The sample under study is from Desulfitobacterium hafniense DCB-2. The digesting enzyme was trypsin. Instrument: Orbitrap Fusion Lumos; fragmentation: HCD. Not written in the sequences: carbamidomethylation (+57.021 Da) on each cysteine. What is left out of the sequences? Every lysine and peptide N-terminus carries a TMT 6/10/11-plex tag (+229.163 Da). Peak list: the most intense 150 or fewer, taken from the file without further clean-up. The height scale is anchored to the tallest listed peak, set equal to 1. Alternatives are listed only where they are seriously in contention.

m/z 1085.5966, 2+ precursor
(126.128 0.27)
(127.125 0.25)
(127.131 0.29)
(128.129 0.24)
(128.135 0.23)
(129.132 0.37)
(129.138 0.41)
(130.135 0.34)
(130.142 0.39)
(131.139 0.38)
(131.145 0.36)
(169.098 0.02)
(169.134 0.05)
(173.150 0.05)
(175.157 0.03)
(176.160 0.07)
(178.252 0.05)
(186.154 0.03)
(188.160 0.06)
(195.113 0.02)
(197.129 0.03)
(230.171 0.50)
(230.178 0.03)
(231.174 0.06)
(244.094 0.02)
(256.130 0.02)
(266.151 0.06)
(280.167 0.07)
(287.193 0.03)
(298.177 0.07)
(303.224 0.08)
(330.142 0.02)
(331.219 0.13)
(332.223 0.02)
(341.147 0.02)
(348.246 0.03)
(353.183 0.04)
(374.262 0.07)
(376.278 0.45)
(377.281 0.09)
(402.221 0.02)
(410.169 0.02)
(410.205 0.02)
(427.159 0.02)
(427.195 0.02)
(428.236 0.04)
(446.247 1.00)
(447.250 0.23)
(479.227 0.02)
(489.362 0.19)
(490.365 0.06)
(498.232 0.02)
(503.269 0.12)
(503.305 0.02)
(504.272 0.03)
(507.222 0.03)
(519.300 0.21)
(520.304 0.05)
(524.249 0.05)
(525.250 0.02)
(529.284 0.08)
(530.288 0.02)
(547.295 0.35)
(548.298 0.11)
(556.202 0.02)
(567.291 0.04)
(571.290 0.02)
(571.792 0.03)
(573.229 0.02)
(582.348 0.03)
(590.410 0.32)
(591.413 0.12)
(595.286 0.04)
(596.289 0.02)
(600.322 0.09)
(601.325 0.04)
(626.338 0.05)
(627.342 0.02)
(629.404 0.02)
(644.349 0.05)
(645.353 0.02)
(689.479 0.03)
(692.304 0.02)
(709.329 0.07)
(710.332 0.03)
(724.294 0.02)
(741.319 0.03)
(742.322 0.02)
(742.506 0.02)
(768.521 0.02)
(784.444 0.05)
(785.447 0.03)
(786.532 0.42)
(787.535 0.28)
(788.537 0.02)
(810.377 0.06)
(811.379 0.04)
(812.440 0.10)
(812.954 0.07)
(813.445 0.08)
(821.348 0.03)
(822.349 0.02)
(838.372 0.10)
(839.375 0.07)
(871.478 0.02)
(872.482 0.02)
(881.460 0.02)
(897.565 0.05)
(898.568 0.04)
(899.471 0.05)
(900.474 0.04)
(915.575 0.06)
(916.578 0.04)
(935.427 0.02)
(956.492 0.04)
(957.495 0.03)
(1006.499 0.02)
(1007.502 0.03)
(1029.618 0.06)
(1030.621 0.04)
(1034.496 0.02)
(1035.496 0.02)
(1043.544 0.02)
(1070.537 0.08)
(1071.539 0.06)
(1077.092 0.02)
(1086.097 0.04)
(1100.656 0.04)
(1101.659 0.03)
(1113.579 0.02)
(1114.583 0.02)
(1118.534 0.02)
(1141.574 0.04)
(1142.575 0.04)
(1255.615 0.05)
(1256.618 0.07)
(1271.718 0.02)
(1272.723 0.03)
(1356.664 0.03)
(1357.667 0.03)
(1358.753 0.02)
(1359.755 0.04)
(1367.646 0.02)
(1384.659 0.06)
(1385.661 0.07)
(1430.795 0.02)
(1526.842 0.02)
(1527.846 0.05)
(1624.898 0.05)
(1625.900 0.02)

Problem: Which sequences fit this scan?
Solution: TDTPPASGNANEPVTIK
Certainty: 0.99

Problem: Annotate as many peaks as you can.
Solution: 126.13 -> reporter, 127.13 -> reporter, 127.13 -> reporter, 128.13 -> reporter, 128.14 -> reporter, 129.13 -> reporter, 129.14 -> reporter, 130.14 -> reporter, 130.14 -> reporter, 131.14 -> reporter, 131.15 -> reporter, 169.10 -> internal PA, 169.13 -> internal PV-CO, 195.11 -> internal PP, 197.13 -> internal PV, 230.17 -> tag ion, 231.17 -> tag ion 13C, 244.09 -> internal NE, 256.13 -> internal PAS, 266.15 -> internal PPA, 280.17 -> internal PVT-H2O, 298.18 -> internal PVT, 303.22 -> a1, 330.14 -> internal ASGN, 331.22 -> b1, 332.22 -> b1 13C, 341.15 -> internal NEP, 353.18 -> internal PPAS, 376.28 -> y1, 377.28 -> y1 13C, 410.21 -> internal PPASG, 427.20 -> internal PASGN, 428.24 -> b2-H2O, 446.25 -> b2, 447.25 -> b2 13C, 489.36 -> y2, 490.37 -> y2 13C, 498.23 -> internal PASGNA, 519.30 -> a3, 520.30 -> a3 13C, 524.25 -> internal PPASGN, 525.25 -> internal PPASGN 13C, 529.28 -> b3-H2O, 530.29 -> b3-H2O 13C, 547.30 -> b3, 548.30 -> b3 13C, 590.41 -> y3, 591.41 -> y3 13C, 626.34 -> b4-H2O, 627.34 -> b4-H2O 13C, 644.35 -> b4, 645.35 -> b4 13C, 689.48 -> y4, 768.52 -> y5-H2O, 784.44 -> a6, 785.45 -> a6 13C, 786.53 -> y5, 787.54 -> y5 13C, 788.54 -> y5 13C2, 812.44 -> b6, 813.45 -> b6 13C, 871.48 -> a7, 872.48 -> a7 13C, 881.46 -> b7-H2O, 897.57 -> y6-H2O, 898.57 -> y6-H2O 13C, 899.47 -> b7, 900.47 -> b7 13C, 915.58 -> y6, 916.58 -> y6 13C, 956.49 -> b8, 957.50 -> b8 13C, 1029.62 -> y7, 1030.62 -> y7 13C, 1070.54 -> b9, 1071.54 -> b9 13C, 1077.09 -> precursor-NH3++, 1100.66 -> y8, 1101.66 -> y8 13C, 1113.58 -> a10, 1114.58 -> a10 13C, 1141.57 -> b10, 1142.58 -> b10 13C, 1255.62 -> b11, 1256.62 -> b11 13C, 1271.72 -> y10, 1356.66 -> a12, 1357.67 -> a12 13C, 1358.75 -> y11, 1384.66 -> b12, 1385.66 -> b12 13C, 1526.84 -> y13

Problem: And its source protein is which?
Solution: Lipoprotein (Dhaf_1485, B8FP12), residues 30 to 46.

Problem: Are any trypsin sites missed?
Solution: None present.